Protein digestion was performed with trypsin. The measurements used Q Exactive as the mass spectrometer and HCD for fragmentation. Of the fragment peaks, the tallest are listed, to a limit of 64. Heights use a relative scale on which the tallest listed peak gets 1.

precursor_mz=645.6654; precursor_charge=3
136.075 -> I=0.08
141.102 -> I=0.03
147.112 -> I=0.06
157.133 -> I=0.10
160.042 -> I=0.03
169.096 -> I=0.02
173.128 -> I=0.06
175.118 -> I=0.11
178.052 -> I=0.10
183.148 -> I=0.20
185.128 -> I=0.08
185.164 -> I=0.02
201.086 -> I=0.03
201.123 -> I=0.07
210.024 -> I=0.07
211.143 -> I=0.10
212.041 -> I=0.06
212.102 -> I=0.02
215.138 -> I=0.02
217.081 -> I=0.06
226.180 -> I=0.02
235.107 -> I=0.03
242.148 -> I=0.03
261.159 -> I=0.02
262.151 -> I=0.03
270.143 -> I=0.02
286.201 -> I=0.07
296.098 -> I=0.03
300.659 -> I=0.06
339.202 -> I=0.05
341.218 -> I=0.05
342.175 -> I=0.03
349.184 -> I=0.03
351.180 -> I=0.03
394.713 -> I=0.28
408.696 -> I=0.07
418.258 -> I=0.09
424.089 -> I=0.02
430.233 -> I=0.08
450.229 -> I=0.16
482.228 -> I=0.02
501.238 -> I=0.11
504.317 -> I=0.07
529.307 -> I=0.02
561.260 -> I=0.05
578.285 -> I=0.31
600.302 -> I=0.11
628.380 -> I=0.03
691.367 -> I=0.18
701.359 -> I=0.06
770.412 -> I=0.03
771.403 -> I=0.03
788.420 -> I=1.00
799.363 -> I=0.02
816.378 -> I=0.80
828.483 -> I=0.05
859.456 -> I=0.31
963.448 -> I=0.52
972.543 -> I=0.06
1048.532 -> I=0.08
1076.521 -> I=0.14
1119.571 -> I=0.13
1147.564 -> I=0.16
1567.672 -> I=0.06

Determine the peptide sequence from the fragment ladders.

The neutral mass calculated from the precursor m/z 645.6654 and charge 3+ is 1933.974 Da.

y series | from C-terminus | start H2O + H+ (19.018):
y1 175.118: +156.100 = R
y2 262.151: +87.033 = S
y3 349.184: +87.033 = S
y4 450.229: +101.045 = T
y5 578.285: +128.056 = Q
y6 691.367: +113.082 = L/I
y7 788.420: +97.053 = P
y8 859.456: +71.036 = A
y9 972.543: +113.087 = L/I
MH+ - last y ion: 962.44 = an unresolved gap

For the b series, read from the N-terminus and start from a proton (1.007):
b? 501.238: +500.231 = an unresolved gap
b? 600.302: +99.064 = V
b? 701.359: +101.057 = T
b? 816.378: +115.019 = D
b? 963.448: +147.070 = F
b? 1076.521: +113.073 = L/I
b? 1147.564: +71.043 = A

These singly charged ions give only part of the sequence: <gap 500.231>VTDFLAPLQTSSR. Read L as L or I.

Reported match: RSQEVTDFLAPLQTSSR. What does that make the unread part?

Gap 500.231 -> RSQE (500.234)
The peptide's calculated mass is 1933.986 Da.

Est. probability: 0.99
Assignments: int. AP-28 (141.102), int. LA-28 (157.133), int. AP (169.096), int. VT-28 (173.128), y1 (175.118), int. PL-28 (183.148), int. LA (185.128), int. VT (201.123), int. PL (211.143), int. TD (217.081), int. LQ (242.148), int. FL (261.159), y2 (262.151), b5^2 (300.659), int. PLQ (339.202), b6-18^2 (342.175), y3 (349.184), b6^2 (351.180), y7^2 (394.713), b7^2 (408.696), y8^2 (430.233), y4 (450.229), b8^2 (482.228), b4 (501.238), y5-17 (561.260), y5 (578.285), b5 (600.302), y6 (691.367), b6 (701.359), y7-18 (770.412), y7-17 (771.403), y7 (788.420), b7-17 (799.363), b7 (816.378), y8 (859.456), b8 (963.448), y9 (972.543), a9 (1048.532), b9 (1076.521), a10 (1119.571), b10 (1147.564)